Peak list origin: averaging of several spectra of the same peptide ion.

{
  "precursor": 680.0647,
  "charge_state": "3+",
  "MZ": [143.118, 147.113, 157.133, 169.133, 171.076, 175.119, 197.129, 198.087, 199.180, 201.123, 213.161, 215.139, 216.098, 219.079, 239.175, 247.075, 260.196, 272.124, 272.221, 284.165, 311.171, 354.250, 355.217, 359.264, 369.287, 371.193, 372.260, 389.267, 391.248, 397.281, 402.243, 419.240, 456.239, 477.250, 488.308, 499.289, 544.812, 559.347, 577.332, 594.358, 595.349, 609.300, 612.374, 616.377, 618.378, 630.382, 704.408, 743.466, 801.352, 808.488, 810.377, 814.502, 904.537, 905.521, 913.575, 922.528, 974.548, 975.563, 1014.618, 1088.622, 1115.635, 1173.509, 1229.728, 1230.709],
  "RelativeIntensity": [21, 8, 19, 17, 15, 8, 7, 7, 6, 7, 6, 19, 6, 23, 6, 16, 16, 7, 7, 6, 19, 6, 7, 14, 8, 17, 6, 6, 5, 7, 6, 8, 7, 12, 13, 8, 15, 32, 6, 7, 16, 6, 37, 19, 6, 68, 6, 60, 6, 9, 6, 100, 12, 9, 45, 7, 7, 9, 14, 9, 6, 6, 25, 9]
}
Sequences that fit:
1) IGIITNPVN(+0.98)TTVAIAAEVLK: high, 98%
Modified residues: deamidation on N9
Formula: C92H160N22O29
Share of listed intensity explained: 65%
Cleavages seen: 13 of 19
Protein: Malate dehydrogenase (mdh, P61889)
Protein positions: 114-133
Protein's organism: Escherichia coli
Order not fixed by the main ion series: I1-I4, T5-N6, P7-V8, N9-T10
Peak annotations: 147.11: y1 | 260.20: y2 | 359.26: y3 | 488.31: y4 | 559.35: y5 | 630.38: y6 | 743.47: y7 | 814.50: y8 | 913.58: y9 | 1014.62: y10 | 1230.71: y12 | 397.28: b4 | 612.37: b6 | 808.49: b8 | 594.36: b6-H2O | 595.35: b6-NH3 | 905.52: b9-H2O | 143.12: a2 | 369.29: a4 | 169.13: internal PV-CO | 197.13: internal PV | 198.09: internal TN-H2O | 201.12: internal TV | 213.16: internal VL | 215.14: internal IT | 216.10: internal TN | 272.12: internal AAE | 311.17: internal NPV | 371.19: internal AAEV

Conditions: Taxon: Escherichia coli. Ions fragmented via HCD.